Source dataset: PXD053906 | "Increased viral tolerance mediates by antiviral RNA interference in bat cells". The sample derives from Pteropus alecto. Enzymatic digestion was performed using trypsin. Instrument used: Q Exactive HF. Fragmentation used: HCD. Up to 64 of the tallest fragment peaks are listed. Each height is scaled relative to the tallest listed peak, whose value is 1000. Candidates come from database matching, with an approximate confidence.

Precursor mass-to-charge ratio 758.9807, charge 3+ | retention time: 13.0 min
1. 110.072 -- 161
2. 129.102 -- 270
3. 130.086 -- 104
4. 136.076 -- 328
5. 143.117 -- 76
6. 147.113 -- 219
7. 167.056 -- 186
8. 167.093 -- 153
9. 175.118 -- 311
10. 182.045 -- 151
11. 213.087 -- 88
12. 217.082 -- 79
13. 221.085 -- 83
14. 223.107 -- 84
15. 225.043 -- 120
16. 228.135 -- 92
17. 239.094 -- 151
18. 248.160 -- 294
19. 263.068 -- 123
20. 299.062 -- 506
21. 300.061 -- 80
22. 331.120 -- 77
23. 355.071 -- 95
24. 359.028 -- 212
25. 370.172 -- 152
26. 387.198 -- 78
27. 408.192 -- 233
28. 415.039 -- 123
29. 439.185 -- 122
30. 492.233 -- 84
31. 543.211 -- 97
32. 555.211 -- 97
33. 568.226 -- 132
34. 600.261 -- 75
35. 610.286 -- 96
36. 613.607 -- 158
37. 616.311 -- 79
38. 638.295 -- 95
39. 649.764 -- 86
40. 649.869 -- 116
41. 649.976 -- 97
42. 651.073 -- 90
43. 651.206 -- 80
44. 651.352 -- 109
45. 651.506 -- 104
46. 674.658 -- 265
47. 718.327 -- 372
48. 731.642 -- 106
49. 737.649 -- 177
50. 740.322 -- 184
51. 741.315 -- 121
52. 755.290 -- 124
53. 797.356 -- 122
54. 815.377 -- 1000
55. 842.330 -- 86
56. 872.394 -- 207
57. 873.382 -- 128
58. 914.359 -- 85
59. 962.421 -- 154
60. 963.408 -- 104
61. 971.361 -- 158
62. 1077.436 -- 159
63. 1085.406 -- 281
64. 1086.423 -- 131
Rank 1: GSSEH[Carbamidomethyl]AESENLDM[Oxidation]PPEDETK (very weak, 30%); [Carbamidomethyl]-GSSEHAESENLDM[Oxidation]PPEDETK (very weak, 25%); GSSE[Carbamidomethyl]HAESENLDM[Oxidation]PPEDETK (very weak, 15%); other (very weak, 30%)
Positional isomers that this scan does not fully resolve.
Peaks accounted for, assuming the first: 110.072 imm. H | 129.102 y1-H2O | 130.086 y1-NH3 | 147.113 y1 | 248.160 y2 | 408.192 y7++ | 492.233 y4 | 543.211 b10++ | 555.211 b5 | 568.226 int PPEDE | 718.327 y6 | 737.649 precursor-CH4SO+++ | 755.290 b7 | 797.356 y7-H2O | 815.377 y7 | 842.330 b8 | 962.421 y8 | 971.361 b9 | 1077.436 y9 | 1085.406 b10